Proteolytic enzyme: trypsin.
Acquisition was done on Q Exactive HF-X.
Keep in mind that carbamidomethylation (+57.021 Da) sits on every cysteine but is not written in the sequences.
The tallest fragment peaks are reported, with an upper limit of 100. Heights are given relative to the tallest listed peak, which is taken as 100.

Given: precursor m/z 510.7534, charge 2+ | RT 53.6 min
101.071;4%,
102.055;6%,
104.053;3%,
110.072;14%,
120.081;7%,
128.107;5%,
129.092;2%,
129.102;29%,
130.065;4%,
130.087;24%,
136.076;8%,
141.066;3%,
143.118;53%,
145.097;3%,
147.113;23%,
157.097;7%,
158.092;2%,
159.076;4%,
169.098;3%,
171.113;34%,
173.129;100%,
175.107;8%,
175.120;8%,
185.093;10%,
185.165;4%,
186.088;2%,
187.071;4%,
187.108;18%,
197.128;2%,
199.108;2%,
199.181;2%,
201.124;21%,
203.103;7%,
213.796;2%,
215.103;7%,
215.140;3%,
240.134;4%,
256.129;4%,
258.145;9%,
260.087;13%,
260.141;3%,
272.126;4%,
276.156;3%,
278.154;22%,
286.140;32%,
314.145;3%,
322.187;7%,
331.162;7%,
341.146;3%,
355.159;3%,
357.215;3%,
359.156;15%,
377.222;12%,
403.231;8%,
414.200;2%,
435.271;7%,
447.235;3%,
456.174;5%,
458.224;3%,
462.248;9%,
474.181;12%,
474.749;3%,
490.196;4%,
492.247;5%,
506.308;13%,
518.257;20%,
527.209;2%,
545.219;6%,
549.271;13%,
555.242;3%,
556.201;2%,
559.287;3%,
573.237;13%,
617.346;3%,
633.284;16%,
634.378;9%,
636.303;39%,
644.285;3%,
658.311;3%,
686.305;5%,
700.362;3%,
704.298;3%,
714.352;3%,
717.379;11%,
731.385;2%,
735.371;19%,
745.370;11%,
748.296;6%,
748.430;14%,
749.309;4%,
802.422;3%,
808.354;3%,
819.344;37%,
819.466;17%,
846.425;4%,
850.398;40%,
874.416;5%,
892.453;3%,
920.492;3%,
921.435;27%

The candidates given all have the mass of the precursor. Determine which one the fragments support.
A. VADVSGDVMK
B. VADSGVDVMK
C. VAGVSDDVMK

Candidate A. Looking at matched b and y ions, we get 12 for A, 10 for B and 8 for C.

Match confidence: near certain
Annotation: {"104.053": "imm(M)", "129.102": "y1-H2O", "130.087": "y1-NH3", "143.118": "a2", "147.113": "y1", "171.113": "b2", "258.145": "a3", "260.087": "int SGD", "260.141": "y2-H2O", "272.126": "int GDV", "278.154": "y2", "286.140": "b3", "359.156": "int DVSG", "377.222": "y3", "492.247": "y4", "549.271": "y5", "636.303": "y6", "644.285": "b7", "735.371": "y7", "850.398": "y8", "921.435": "y9"}